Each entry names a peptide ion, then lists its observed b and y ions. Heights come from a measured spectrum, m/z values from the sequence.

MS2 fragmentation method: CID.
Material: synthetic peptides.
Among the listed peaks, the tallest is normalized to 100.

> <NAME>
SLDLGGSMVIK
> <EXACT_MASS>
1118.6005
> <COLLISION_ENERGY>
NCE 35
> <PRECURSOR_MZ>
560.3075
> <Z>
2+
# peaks
691.381; 100 = y7
919.492; 69 = y9
316.150; 37 = b3
634.359; 31 = y6
429.234; 27 = b4
804.465; 25 = y8
486.256; 18 = b5
973.502; 15 = b10
201.123; 14 = b2
860.418; 9 = b9
260.197; 6 = y2
543.277; 6 = b6
460.250; 5 = y9 2+
577.338; 4 = y5
490.306; 4 = y4
359.265; 3 = y3
761.350; 2 = b8
630.309; 2 = b7
516.792; 2 = y10 2+
402.736; 1 = y8 2+
346.194; 1 = y7 2+
289.173; 1 = y5 2+
1032.576; 1 = y10

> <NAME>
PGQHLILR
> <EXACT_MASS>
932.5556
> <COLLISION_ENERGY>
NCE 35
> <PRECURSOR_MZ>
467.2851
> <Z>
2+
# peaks
651.430; 100 = y5
418.759; 82 = y7 2+
514.371; 78 = y4
401.287; 72 = y3
283.140; 35 = b3
533.283; 31 = b5
288.203; 31 = y2
420.199; 28 = b4
759.451; 27 = b7
836.510; 24 = y7
175.119; 23 = y1
646.367; 22 = b6
779.489; 17 = y6
326.219; 16 = y5 2+
390.248; 11 = y6 2+
155.081; 5 = b2
380.229; 5 = b7 2+
323.687; 3 = b6 2+
267.145; 3 = b5 2+

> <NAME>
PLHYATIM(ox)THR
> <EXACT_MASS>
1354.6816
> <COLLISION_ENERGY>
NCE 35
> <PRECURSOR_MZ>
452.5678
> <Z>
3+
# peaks
573.280; 100 = y9 2+
560.261; 41 = y4
413.226; 29 = y3
504.750; 24 = y8 2+
175.119; 15 = y1
629.822; 15 = y10 2+
683.351; 14 = b6
348.203; 13 = b3
337.176; 13 = y5 2+
387.700; 13 = y6 2+
591.292; 12 = b10 2+
211.144; 12 = b2
342.179; 10 = b6 2+
582.303; 10 = b5
398.721; 9 = b7 2+
472.239; 8 = b8 2+
280.634; 8 = y4 2+
312.178; 6 = y2
774.393; 5 = y6
673.345; 5 = y5
291.655; 5 = b5 2+
511.266; 4 = b4
796.435; 3 = b7
256.137; 3 = b4 2+
845.430; 3 = y7
207.116; 2 = y3 2+
522.763; 2 = b9 2+
1044.518; 1 = b9
1008.493; 1 = y8
943.471; 1 = b8

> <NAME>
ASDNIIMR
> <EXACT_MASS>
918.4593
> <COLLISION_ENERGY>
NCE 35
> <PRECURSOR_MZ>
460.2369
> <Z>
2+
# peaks
419.243; 100 = y3
501.230; 38 = b5
761.397; 35 = y6
306.159; 28 = y2
175.119; 17 = y1
614.314; 12 = b6
532.328; 10 = y4
646.370; 10 = y5
424.718; 10 = y7 2+
159.076; 8 = b2
381.202; 8 = y6 2+
388.146; 7 = b4
745.355; 7 = b7
274.103; 4 = b3
848.429; 3 = y7
323.689; 1 = y5 2+

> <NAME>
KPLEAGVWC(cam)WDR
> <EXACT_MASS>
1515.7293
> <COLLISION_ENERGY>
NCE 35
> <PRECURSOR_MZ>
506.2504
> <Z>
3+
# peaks
411.671; 100 = y5 2+
695.409; 94 = b7
476.225; 80 = y3
636.256; 74 = y4
441.248; 61 = b8 2+
318.632; 34 = y4 2+
822.335; 33 = y5
521.263; 30 = b9 2+
596.340; 22 = b6
348.208; 15 = b7 2+
881.488; 11 = b8
290.146; 10 = y2
468.282; 10 = b4
671.816; 9 = b11 2+
489.716; 8 = y7 2+
614.303; 7 = b10 2+
339.239; 7 = b3
461.205; 6 = y6 2+
525.235; 5 = y8 2+
539.319; 4 = b5
175.119; 4 = y1
238.616; 3 = y3 2+
646.298; 3 = y10 2+
1041.519; 2 = b9
589.756; 1 = y9 2+
298.674; 1 = b6 2+
170.123; 1 = b3 2+
226.155; 1 = b2
270.163; 1 = b5 2+
921.404; 1 = y6
1049.462; 1 = y8
978.425; 1 = y7

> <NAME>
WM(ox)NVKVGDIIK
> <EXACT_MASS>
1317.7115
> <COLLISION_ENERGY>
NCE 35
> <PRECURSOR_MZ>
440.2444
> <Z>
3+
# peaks
545.329; 100 = y5
644.398; 89 = y6
373.281; 65 = y3
530.268; 44 = b9 2+
547.233; 37 = b4
586.810; 22 = b10 2+
147.113; 20 = y1
386.750; 17 = y7 2+
387.702; 15 = b6 2+
488.308; 12 = y4
338.168; 12 = b5 2+
334.122; 12 = b2
772.493; 10 = y7
260.197; 10 = y2
130.602; 9 = y2 2+
675.328; 9 = b5
566.823; 6 = y10 2+
1059.529; 5 = b9
448.165; 4 = b3
187.144; 4 = y3 2+
416.213; 4 = b7 2+
774.397; 2 = b6
273.168; 2 = y5 2+
946.445; 2 = b8
871.561; 1 = y8
831.418; 1 = b7
985.604; 1 = y9
436.284; 1 = y8 2+

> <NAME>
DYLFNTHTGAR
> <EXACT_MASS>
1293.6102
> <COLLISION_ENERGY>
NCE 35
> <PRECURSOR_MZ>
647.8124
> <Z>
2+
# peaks
508.767; 100 = y9 2+
903.443; 100 = y8
756.375; 98 = y7
590.299; 85 = y10 2+
452.225; 50 = y8 2+
279.098; 43 = b2
541.284; 41 = y5
392.182; 41 = b3
642.332; 36 = y6
404.225; 34 = y4
1016.527; 18 = y9
891.400; 17 = b7
303.178; 14 = y3
992.447; 14 = b8
539.250; 9 = b4
754.341; 9 = b6
1120.506; 8 = b10
378.691; 6 = y7 2+
1049.469; 4 = b9
246.156; 2 = y2
653.293; 1 = b5
321.670; 1 = y6 2+
560.757; 1 = b10 2+
271.146; 1 = y5 2+
446.203; 1 = b7 2+

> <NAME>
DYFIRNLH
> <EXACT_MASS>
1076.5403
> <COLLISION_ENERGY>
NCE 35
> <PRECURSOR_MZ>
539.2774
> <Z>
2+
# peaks
922.478; 100 = b7
481.764; 73 = y7 2+
400.232; 38 = y6 2+
652.389; 38 = y5
799.457; 36 = y6
279.098; 18 = b2
426.166; 14 = b3
156.077; 12 = y1
809.394; 10 = b6
695.351; 8 = b5
383.204; 6 = y3
269.161; 3 = y2
326.698; 2 = y5 2+
461.743; 2 = b7 2+
405.201; 1 = b6 2+
348.179; 1 = b5 2+
270.156; 1 = y4 2+
962.521; 1 = y7

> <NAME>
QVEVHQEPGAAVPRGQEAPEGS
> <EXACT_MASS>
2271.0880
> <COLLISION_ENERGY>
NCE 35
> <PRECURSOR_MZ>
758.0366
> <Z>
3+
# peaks
623.315; 100 = b12 2+
1027.480; 75 = y10
389.167; 70 = y4
573.781; 35 = b11 2+
1055.519; 21 = b20 2+
514.244; 20 = y10 2+
717.305; 17 = y7
711.852; 15 = y15 2+
460.204; 15 = y5
538.262; 9 = b10 2+
842.432; 9 = b16 2+
850.405; 8 = b7
1245.622; 8 = b12
1022.988; 6 = y20 2+
563.778; 5 = y11 2+
1126.549; 4 = y11
1146.554; 4 = b11
1197.586; 3 = y12
1075.517; 3 = b10
908.932; 3 = y18 2+
599.297; 3 = y12 2+
749.892; 2 = b14 2+
958.466; 2 = y19 2+
589.246; 2 = y6
774.326; 2 = y8
357.177; 1 = b3
593.304; 1 = b5
425.706; 1 = b7 2+
502.743; 1 = b9 2+
990.998; 1 = b19 2+
930.428; 1 = y9
228.134; 1 = b2
671.841; 1 = b13 2+
297.156; 1 = b5 2+
721.363; 1 = b6
840.403; 1 = y17 2+
778.402; 1 = b15 2+
292.114; 1 = y3
1004.480; 1 = b9
634.815; 1 = y13 2+
465.717; 1 = y9 2+
474.233; 1 = b8 2+
1422.697; 1 = y15
456.245; 1 = b4
947.458; 1 = b8
1072.522; 1 = y21 2+
776.374; 1 = y16 2+
1268.623; 1 = y13
361.185; 1 = b6 2+
1325.644; 1 = y14
1342.675; 1 = b13
1551.740; 1 = y16

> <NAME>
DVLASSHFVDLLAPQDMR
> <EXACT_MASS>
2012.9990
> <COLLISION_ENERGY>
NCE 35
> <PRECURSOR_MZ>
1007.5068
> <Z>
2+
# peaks
646.298; 100 = y5
1368.716; 80 = b13
717.335; 69 = y6
943.503; 52 = y8
1297.679; 50 = b12
1304.667; 37 = y11
1071.510; 37 = b10
1157.598; 35 = y10
1058.530; 33 = y9
830.419; 28 = y7
857.415; 27 = b8
956.484; 25 = b9
1708.854; 24 = b16
1184.595; 22 = b11
1441.726; 17 = y12
306.159; 15 = y2
710.347; 11 = b7
949.993; 11 = y17 2+
1528.758; 9 = y13
1615.790; 7 = y14
808.398; 7 = y14 2+
721.366; 5 = y12 2+
1839.895; 3 = b17
764.882; 3 = y13 2+
399.224; 2 = b4
1593.827; 2 = b15
421.186; 2 = y3
328.187; 2 = b3
1686.827; 2 = y15
549.245; 2 = y4
920.451; 2 = b17 2+
1465.769; 2 = b14
486.256; 1 = b5
797.417; 1 = b15 2+
573.288; 1 = b6
536.259; 1 = b10 2+
579.303; 1 = y10 2+
684.862; 1 = b13 2+
1799.911; 1 = y16
649.343; 1 = b12 2+
592.801; 1 = b11 2+
854.931; 1 = b16 2+